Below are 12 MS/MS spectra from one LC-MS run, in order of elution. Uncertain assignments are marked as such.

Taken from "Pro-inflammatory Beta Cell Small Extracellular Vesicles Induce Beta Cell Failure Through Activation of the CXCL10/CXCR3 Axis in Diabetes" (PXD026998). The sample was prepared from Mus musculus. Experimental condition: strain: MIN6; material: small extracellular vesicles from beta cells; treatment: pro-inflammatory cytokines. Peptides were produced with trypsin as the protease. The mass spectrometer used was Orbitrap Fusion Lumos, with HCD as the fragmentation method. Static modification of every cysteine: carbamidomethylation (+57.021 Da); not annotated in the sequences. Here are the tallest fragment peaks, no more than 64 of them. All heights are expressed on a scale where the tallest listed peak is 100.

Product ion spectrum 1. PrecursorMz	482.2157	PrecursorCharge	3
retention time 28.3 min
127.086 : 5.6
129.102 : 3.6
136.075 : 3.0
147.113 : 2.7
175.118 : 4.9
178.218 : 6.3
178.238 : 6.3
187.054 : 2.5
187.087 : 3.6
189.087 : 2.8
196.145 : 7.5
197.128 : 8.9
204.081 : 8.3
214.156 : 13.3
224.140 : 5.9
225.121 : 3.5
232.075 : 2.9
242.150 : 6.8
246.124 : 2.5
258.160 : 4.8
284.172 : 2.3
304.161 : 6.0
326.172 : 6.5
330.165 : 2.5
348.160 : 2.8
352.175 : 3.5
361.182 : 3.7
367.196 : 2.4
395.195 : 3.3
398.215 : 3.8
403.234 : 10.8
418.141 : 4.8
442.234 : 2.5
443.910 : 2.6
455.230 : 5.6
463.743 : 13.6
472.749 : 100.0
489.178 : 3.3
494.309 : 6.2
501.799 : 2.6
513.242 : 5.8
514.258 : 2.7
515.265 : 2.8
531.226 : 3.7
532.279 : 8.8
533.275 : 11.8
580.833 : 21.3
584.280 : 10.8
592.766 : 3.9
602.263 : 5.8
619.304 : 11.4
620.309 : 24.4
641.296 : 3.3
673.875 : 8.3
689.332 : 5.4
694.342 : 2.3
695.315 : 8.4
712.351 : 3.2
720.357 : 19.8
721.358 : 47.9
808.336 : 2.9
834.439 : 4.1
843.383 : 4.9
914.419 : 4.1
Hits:
* CAGEIAMQAN[+0.9840]NHK [0.85]
Chemical formula: C57H93N19O21S2
Calculated mass: 1443.6235 Da
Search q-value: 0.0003
Stretches of unproven order: C1-A2, G3-E4
Peak annotations: {"584.280": "y5", "695.315": "y6-NH3", "204.081": "a2", "513.242": "y4", "602.263": "b6", "843.383": "y7", "418.141": "b4", "914.419": "y8", "398.215": "y3", "531.226": "b5", "129.102": "y1-H2O", "712.351": "y6", "232.075": "b2", "348.160": "y6-NH3^2", "147.113": "y1", "514.258": "y9^2", "284.172": "y2"}

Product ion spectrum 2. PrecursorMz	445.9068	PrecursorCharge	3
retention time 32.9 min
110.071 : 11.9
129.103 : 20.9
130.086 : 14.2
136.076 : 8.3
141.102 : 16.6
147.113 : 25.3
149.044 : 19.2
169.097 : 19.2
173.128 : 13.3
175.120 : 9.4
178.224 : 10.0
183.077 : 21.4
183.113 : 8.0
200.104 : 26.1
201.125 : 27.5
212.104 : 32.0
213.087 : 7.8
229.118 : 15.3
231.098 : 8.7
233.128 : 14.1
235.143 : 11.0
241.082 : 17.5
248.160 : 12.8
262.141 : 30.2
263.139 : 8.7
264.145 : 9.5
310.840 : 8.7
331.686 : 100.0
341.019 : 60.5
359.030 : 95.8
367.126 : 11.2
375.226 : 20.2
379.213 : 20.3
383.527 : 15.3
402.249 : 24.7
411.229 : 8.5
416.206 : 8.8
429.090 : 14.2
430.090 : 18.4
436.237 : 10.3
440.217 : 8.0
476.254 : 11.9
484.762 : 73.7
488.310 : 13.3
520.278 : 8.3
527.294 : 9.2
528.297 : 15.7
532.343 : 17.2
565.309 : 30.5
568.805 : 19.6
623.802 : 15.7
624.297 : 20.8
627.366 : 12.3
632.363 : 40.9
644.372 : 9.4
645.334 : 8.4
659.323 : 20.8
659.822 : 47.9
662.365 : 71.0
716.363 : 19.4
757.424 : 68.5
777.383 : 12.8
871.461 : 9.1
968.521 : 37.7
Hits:
* AQPAPNPEDLKR [0.99]
Chemical formula: C57H94N18O19
Calculated mass: 1334.6943 Da
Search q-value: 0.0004
Organism: Bos taurus
Stretches of unproven order: A1-Q2, P7-K11
Peak annotations: {"484.762": "y8^2", "757.424": "y6", "968.521": "y8", "200.104": "b2", "183.077": "b2-NH3", "659.323": "b7-NH3", "379.213": "y6^2", "568.805": "y10^2", "476.254": "y8-NH3^2", "436.237": "y7^2", "175.120": "y1", "871.461": "y7", "520.278": "y9^2"}

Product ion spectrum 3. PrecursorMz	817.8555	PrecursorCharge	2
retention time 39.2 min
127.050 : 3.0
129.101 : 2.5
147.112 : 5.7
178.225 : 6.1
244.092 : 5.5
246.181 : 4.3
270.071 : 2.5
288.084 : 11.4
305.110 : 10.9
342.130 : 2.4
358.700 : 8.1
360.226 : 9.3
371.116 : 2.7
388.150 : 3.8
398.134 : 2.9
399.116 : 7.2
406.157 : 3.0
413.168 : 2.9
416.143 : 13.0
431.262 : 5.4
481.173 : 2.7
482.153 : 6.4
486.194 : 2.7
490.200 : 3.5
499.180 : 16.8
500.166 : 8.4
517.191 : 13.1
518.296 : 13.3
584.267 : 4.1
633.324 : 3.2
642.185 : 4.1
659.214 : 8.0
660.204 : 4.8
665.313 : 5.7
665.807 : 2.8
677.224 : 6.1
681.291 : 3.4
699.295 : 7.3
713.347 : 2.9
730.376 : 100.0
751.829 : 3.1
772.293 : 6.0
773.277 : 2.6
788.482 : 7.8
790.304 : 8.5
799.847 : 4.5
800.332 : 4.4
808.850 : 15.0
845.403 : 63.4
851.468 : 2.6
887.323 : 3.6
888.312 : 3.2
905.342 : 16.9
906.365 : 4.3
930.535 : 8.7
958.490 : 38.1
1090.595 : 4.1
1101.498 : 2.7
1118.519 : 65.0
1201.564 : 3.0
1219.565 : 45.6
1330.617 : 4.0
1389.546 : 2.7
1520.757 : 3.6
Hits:
* N[+0.9840]GDQTCLDPDSANVK [0.98]
Chemical formula: C64H103N19O29S
Calculated mass: 1633.6890 Da
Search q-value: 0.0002
Stretches of unproven order: N1-D3
Peak annotations: {"730.376": "y7", "1118.519": "y10", "845.403": "y8", "1219.565": "y11", "958.490": "y9", "905.342": "b8", "499.180": "b5-H2O", "808.850": "precursor-H2O^2", "518.296": "y5", "517.191": "b5", "416.143": "b4", "288.084": "b3", "360.226": "y3", "790.304": "b7", "500.166": "b5-NH3", "659.214": "b6-H2O", "399.116": "b4-NH3", "677.224": "b6", "772.293": "b7-H2O", "147.112": "y1", "665.313": "y12-H2O^2", "244.092": "DQ internal", "431.262": "y4", "246.181": "y2", "584.267": "PDSANV internal", "388.150": "a4", "887.323": "b8-H2O", "490.200": "TCLD internal", "633.324": "y6", "888.312": "b8-NH3", "751.829": "y14-NH3^2", "1201.564": "y11-H2O", "398.134": "b4-H2O", "713.347": "y7-NH3", "665.807": "y12-NH3^2", "1101.498": "y10-NH3", "773.277": "b7-NH3", "129.101": "y1-H2O", "270.071": "b3-H2O"}

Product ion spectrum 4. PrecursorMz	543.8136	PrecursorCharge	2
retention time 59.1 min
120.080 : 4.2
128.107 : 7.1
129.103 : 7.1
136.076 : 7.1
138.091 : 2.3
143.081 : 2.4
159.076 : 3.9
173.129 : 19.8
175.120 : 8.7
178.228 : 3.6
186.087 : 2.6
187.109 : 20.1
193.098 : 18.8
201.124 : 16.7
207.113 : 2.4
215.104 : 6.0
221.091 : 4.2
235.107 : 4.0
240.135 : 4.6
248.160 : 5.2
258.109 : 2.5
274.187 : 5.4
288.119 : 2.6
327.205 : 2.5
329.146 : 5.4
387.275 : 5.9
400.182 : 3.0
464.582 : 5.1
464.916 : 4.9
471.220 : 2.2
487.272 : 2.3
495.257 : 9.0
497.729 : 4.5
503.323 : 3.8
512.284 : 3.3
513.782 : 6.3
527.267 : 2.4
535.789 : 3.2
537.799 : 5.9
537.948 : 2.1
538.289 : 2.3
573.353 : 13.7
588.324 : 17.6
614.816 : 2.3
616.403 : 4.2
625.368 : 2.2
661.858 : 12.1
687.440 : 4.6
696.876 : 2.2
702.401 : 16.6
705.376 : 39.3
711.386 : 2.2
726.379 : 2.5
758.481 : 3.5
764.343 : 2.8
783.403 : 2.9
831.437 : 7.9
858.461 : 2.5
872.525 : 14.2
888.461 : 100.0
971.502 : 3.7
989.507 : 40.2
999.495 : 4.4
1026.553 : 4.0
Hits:
* DVNAAIAAIKT [0.90]
Chemical formula: C47H83N13O16
Calculated mass: 1085.6081 Da
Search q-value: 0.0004
Organism: Mus musculus
Stretches of unproven order: D1-V2, K10-T11
Peak annotations: {"187.109": "a2", "872.525": "y9", "215.104": "b2", "329.146": "b3", "248.160": "y2", "687.440": "y7", "616.403": "y6", "503.323": "y5", "758.481": "y8", "400.182": "b4", "726.379": "b8", "471.220": "b5"}

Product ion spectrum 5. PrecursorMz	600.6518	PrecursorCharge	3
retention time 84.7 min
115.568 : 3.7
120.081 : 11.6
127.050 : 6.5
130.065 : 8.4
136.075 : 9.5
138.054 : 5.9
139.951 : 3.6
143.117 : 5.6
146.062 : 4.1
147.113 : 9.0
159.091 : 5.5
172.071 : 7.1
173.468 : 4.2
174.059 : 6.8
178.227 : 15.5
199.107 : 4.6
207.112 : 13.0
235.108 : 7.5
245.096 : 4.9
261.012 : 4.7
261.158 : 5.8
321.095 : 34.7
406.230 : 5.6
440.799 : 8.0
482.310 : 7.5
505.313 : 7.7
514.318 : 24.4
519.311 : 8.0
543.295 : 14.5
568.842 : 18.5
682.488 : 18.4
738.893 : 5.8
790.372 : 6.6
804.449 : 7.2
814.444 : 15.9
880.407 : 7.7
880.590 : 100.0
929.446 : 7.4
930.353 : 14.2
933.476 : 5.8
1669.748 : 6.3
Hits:
* GNPLSHFLEGEVLSATK isolated at M+1 [0.90]
Chemical formula: C80H127N21O26
Calculated mass: 1797.9261 Da
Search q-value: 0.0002
Organism: Mus musculus
Stretches of unproven order: G1-N2, P3-L8, G10-V12, S14-T16
Peak annotations: {"814.444": "y15^2", "543.295": "y15^3", "120.081": "imm. F", "147.113": "y1", "519.311": "y5", "804.449": "y8", "172.071": "b2", "933.476": "y9", "406.230": "y4"}

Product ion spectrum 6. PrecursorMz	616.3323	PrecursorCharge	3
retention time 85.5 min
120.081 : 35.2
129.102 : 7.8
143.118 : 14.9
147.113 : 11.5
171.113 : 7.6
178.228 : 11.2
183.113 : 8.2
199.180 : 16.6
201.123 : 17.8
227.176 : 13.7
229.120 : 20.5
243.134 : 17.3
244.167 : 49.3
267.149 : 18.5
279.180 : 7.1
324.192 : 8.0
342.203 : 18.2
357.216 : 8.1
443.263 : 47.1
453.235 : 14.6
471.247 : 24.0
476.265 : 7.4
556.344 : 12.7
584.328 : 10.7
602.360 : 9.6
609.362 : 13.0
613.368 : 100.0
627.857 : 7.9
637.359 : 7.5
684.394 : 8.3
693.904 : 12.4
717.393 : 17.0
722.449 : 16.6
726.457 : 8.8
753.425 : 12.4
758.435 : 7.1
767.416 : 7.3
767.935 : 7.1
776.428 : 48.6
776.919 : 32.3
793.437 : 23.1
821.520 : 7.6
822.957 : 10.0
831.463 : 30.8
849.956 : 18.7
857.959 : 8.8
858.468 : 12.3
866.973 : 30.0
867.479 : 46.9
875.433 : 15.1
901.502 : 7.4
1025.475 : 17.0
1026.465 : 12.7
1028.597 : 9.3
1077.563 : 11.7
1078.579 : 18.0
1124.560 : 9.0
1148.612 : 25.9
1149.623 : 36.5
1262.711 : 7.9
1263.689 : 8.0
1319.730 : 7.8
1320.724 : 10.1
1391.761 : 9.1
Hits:
* FFSEREASAVLFTITK isolated at M+1 [0.90]
Chemical formula: C86H132N20O25
Calculated mass: 1844.9672 Da
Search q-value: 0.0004
Organism: Mus musculus
Stretches of unproven order: S3-A9, F12-T15
Peak annotations: {"776.428": "y14^2", "120.081": "imm. F", "849.956": "y15^2", "267.149": "a2", "1025.475": "b9", "722.449": "y6", "609.362": "y5", "147.113": "y1", "1124.560": "b10", "129.102": "y1-H2O", "821.520": "y7", "767.416": "y14-H2O^2"}

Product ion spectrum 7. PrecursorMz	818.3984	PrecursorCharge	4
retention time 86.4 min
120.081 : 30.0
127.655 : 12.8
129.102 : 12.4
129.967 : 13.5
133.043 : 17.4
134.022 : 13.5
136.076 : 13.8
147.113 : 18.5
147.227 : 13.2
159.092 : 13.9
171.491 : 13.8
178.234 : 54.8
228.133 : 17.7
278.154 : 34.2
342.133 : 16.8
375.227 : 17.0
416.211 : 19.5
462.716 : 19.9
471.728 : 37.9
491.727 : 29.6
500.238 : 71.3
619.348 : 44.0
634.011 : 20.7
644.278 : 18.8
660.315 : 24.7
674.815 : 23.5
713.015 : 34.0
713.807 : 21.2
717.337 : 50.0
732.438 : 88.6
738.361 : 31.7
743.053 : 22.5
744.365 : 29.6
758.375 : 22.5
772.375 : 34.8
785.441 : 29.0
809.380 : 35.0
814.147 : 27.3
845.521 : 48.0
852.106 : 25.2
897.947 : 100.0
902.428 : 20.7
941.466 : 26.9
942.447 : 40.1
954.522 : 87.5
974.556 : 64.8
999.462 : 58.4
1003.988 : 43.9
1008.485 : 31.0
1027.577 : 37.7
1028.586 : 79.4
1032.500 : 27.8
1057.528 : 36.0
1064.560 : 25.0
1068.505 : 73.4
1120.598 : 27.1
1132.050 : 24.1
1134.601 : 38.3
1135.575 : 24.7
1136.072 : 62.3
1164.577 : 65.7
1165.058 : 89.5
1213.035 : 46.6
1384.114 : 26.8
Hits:
* GYRGPEGPQGPPGHVGPPGPDECEILDIIMK isolated at M+1 [0.90]
Chemical formula: C143H221N39O45S2
Calculated mass: 3268.5645 Da
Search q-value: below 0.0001
Organism: Mus musculus
Stretches of unproven order: G1-E6, P8-Q9, P11-G16, P17-G19, P20-D21, D27-I29
Peak annotations: {"897.947": "b19^2", "732.438": "y6", "1068.505": "b22^2", "500.238": "b10^2", "1164.577": "y22^2", "974.556": "y8", "1136.072": "y21^2", "999.462": "b10", "717.337": "b7", "845.521": "y7", "1213.035": "b24^2", "619.348": "y5", "1003.988": "b21^2", "942.447": "b9", "1134.601": "y9", "471.728": "b9^2", "772.375": "b16^2", "278.154": "y2", "738.361": "y12^2", "491.727": "b10-NH3^2", "660.315": "b6", "462.716": "b9-H2O^2", "416.211": "b4-H2O", "147.113": "y1", "133.043": "imm. C(cam)", "342.133": "PDE internal", "136.076": "imm. Y", "129.102": "y1-H2O"}

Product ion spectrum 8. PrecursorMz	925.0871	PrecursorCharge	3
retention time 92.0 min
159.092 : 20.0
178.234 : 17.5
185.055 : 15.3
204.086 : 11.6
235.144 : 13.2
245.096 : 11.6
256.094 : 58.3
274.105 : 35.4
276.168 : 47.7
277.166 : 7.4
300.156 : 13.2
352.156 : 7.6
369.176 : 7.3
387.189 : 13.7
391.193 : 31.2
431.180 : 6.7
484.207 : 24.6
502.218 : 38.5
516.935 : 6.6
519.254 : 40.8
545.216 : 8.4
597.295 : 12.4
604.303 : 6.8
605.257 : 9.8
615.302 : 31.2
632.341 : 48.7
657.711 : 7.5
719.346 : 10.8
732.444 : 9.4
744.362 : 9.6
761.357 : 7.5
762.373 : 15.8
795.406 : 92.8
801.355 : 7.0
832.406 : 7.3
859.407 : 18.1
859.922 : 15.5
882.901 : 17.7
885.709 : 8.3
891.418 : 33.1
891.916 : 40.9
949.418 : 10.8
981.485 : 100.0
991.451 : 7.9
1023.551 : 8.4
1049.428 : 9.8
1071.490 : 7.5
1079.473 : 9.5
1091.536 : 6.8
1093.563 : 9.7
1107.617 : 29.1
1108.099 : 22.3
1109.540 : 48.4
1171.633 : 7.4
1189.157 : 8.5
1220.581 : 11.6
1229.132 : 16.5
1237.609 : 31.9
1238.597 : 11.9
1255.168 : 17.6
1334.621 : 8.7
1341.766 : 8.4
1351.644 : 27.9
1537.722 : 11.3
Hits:
* DSALDLFNDPM[+15.9949]WNQQWYLQDTR isolated at M+1 [0.98]
Chemical formula: C123H174N32O40S
Calculated mass: 2771.2286 Da
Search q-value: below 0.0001
Stretches of unproven order: D1-A3, N8-D9, P10-M11, T21-R22
Peak annotations: {"981.485": "y7", "795.406": "y6", "256.094": "b3-H2O", "632.341": "y5", "1109.540": "y8", "276.168": "y2", "891.916": "y13^2 13C", "519.254": "y4", "502.218": "b5", "274.105": "b3", "891.418": "y13^2", "1237.609": "y9", "615.302": "b6", "391.193": "y3", "1351.644": "y10", "484.207": "b5-H2O", "159.092": "imm. W", "859.407": "y13-CH4SO^2", "882.901": "y13-NH3^2", "762.373": "b7", "185.055": "b2-H2O", "387.189": "b4", "300.156": "ALD internal", "597.295": "b6-H2O", "245.096": "PM[+15.9949] internal", "1220.581": "y9-NH3", "1537.722": "y11", "744.362": "b7-H2O", "1079.473": "y16^2", "1334.621": "y10-NH3", "991.451": "b9", "369.176": "b4-H2O", "1091.536": "y8-H2O", "431.180": "PM[+15.9949]W internal"}

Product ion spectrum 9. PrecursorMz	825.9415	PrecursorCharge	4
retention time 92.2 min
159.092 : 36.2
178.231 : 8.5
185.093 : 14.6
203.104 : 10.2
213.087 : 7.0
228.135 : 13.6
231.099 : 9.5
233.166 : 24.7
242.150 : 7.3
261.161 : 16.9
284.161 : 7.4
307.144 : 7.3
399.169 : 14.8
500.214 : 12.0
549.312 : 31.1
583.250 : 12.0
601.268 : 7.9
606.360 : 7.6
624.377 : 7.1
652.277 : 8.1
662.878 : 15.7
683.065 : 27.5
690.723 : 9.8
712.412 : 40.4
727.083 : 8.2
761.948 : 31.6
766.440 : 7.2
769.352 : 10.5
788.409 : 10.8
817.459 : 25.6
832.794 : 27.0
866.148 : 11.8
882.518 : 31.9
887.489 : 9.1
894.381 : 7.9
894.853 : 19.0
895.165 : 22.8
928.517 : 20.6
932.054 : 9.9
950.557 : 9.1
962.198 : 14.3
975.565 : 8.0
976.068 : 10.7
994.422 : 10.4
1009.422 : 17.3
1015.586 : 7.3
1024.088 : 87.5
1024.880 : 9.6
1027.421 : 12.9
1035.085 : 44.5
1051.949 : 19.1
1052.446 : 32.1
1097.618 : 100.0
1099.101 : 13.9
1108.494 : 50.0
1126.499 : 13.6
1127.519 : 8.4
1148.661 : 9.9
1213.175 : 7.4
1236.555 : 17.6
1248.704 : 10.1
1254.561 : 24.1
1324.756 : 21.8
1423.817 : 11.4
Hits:
* ETWTTSVAEVQPSVLQVVNLPLVERPVCK, carrying a sodium ion in place of a proton (+21.982 Da) at an undetermined site [0.90]
Organism: Bos taurus
Peak annotations: {"1097.618": "y9", "1024.088": "y18^2", "1108.494": "b10-H2O", "712.412": "y12^2", "159.092": "imm. W", "882.518": "y15^2", "761.948": "y13^2", "549.312": "y9^2", "683.065": "y18^3", "832.794": "y22^3", "817.459": "y14-NH3^2", "1254.561": "b11", "1324.756": "y11", "928.517": "y25^3", "1236.555": "b11-H2O", "1009.422": "b9-H2O", "662.878": "y11^2", "399.169": "b3-H2O", "185.093": "PS internal", "962.198": "y26^3", "228.135": "VQ internal", "1126.499": "b10", "500.214": "b4-H2O", "1423.817": "y12", "788.409": "y6", "976.068": "y17^2 13C", "203.104": "a2", "1248.704": "y22^2", "932.054": "y16^2", "231.099": "b2", "887.489": "y7", "975.565": "y17^2", "601.268": "b5-H2O", "1213.175": "y21^2", "284.161": "PSV internal", "307.144": "y2", "1015.586": "y18-NH3^2", "242.150": "LQ internal", "624.377": "PSVLQV internal", "213.087": "b2-H2O"}

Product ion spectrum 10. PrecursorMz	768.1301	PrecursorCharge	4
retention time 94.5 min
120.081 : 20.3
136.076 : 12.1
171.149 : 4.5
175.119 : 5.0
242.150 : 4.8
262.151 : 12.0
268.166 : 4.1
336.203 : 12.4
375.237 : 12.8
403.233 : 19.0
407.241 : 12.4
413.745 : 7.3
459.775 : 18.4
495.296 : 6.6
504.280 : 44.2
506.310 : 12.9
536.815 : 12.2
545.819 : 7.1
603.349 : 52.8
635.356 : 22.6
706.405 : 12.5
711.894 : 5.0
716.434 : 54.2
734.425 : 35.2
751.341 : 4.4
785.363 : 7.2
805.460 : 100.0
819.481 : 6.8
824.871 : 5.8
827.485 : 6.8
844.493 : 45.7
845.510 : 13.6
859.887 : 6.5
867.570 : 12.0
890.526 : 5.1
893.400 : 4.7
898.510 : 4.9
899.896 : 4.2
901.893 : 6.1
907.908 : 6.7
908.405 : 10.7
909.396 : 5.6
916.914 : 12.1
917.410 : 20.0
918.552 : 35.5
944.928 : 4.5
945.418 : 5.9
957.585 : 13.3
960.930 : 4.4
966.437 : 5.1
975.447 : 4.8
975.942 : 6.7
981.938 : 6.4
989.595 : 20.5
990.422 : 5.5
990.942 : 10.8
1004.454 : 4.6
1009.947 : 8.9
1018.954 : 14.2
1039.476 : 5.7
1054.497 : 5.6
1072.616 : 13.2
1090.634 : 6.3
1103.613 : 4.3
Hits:
* VVHAVEVALATFNAESNGSYLQLVEISR + an iron(III) ion in place of three protons (+52.911 Da) (site open) [0.90]
Organism: Bos taurus
Peak annotations: {"805.460": "b8", "716.434": "y6", "603.349": "y5", "844.493": "y7", "504.280": "y4", "918.552": "b9", "734.425": "b7", "635.356": "b6", "989.595": "b10", "120.081": "imm. F", "917.410": "y16^2 13C", "403.233": "b8^2", "459.775": "b9^2", "957.585": "y8", "1072.616": "b11-H2O", "506.310": "b5", "375.237": "y3", "336.203": "b3", "407.241": "b4", "536.815": "b11-H2O^2", "136.076": "imm. Y", "916.914": "y16^2", "262.151": "y2", "908.405": "y16-NH3^2", "413.745": "y7-H2O^2", "545.819": "b11^2", "907.908": "y16-H2O^2", "975.942": "b19^2 13C", "495.296": "b10^2", "859.887": "y15^2", "981.938": "y17-NH3^2", "1090.634": "b11", "966.437": "b19-H2O^2", "175.119": "y1", "711.894": "b14^2", "975.447": "b19^2", "242.150": "LQ internal", "171.149": "a2", "1103.613": "y9-NH3"}

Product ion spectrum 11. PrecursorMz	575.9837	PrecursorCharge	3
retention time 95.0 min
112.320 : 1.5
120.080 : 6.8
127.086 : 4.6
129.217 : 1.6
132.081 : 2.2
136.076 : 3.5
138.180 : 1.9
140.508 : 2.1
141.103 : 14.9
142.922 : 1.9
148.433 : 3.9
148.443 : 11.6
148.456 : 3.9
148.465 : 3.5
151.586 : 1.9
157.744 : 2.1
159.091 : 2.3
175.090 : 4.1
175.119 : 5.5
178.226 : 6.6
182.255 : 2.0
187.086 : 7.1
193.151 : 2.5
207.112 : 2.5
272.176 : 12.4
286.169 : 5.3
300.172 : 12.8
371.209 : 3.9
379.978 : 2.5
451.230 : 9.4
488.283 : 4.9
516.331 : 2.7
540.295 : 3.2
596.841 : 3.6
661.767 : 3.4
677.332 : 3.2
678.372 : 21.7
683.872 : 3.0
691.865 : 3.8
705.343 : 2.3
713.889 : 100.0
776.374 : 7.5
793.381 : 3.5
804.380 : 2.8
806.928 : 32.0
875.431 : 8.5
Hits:
* LWAYLTINQLLAER + a sodium ion in place of a proton (+21.982 Da) (site open) [0.40]
Peak annotations: {"713.889": "y12^2", "806.928": "y13^2", "678.372": "y11^2", "300.172": "b2", "272.176": "a2", "175.119": "y1", "371.209": "b3", "596.841": "y10^2", "136.076": "imm. Y", "540.295": "y9^2", "159.091": "imm. W"}

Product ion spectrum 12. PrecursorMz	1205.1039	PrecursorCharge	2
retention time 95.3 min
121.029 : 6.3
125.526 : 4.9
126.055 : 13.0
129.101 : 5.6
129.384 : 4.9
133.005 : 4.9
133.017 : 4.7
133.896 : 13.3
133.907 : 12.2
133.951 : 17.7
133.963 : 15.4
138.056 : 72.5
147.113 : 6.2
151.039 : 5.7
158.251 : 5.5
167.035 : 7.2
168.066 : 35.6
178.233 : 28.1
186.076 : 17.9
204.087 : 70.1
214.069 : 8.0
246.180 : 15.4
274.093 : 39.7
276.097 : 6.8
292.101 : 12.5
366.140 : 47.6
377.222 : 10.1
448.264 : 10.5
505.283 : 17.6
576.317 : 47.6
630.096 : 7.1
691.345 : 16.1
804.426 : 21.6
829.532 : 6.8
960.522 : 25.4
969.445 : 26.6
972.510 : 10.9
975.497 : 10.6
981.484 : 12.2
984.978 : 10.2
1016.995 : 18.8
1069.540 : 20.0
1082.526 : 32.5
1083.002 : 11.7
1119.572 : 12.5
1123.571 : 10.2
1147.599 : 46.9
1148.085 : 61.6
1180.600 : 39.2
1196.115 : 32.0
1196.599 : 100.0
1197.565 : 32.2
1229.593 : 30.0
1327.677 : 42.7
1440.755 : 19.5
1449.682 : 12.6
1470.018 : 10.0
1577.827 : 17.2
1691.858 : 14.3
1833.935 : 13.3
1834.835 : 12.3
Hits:
* N[+0.9840]GVGLEFNHLFGYGVLDAGAMVK [0.65]
Peak annotations: {"1196.599": "precursor-NH3^2", "576.317": "y6", "1147.599": "y22^2", "1327.677": "y13", "1180.600": "y12", "1082.526": "b10", "1229.593": "b11", "969.445": "b9", "960.522": "y10", "804.426": "y8", "1069.540": "y20^2", "1440.755": "y14", "1016.995": "b20^2", "505.283": "y5", "1577.827": "y15", "691.345": "y7", "246.180": "y2", "1691.858": "y16", "1449.682": "b13", "981.484": "b19^2", "975.497": "y18-H2O^2", "448.264": "y4", "1123.571": "y11", "377.222": "y3", "147.113": "y1", "129.101": "y1-H2O"}